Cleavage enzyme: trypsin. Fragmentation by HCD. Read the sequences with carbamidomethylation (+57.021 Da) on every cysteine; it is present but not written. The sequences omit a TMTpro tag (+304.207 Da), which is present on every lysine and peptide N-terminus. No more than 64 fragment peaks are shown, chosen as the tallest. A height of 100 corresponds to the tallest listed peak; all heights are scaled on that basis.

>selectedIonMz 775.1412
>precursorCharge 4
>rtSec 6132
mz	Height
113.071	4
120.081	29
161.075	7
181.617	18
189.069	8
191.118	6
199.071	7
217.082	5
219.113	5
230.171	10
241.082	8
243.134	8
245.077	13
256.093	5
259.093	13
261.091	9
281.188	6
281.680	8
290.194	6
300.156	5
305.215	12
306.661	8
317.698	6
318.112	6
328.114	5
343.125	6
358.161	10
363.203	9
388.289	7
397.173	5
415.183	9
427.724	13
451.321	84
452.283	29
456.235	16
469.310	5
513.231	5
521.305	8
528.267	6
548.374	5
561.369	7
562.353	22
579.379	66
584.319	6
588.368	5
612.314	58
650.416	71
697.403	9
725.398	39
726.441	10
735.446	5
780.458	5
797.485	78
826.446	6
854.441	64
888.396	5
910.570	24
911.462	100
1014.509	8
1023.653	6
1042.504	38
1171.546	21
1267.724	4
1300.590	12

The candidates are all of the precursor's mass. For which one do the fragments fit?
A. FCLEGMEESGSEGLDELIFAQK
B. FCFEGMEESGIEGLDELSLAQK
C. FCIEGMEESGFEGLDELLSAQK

Candidate A. Matched b and y ions stand at 16 for A, 6 for B and 12 for C.

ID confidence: 99%
Annotated peaks: 911.462 (b5) | 451.321 (y1) | 797.485 (y4) | 650.416 (y3) | 579.379 (y2) | 854.441 (b4) | 612.314 (b2) | 725.398 (b3) | 1042.504 (b6) | 120.081 (Imm-F) | 452.283 (b1) | 910.570 (y5) | 562.353 (y2-NH3) | 1171.546 (b7) | 245.077 (int. DE) | 259.093 (int. EE) | 1300.590 (b8) | 305.215 (whole tag) | 358.161 (int. LDE) | 415.183 (int. EGLD) | 697.403 (a3) | 261.091 (int. ME) | 281.680 (y2-NH3(2+)) | 241.082 (int. EE-H2O) | 1014.509 (a6) | 243.134 (int. LE) | 189.069 (int. GM) | 161.075 (int. GM-CO) | 199.071 (int. ES-H2O) | 561.369 (y2-H2O) | 826.446 (a4) | 290.194 (y2(2+)) | 318.112 (int. EGM) | 191.118 (int. FA-CO) | 584.319 (a2) | 1023.653 (y6) | 217.082 (int. ES) | 780.458 (y4-NH3) | 300.156 (int. LEG) | 219.113 (int. FA) | 1267.724 (y8)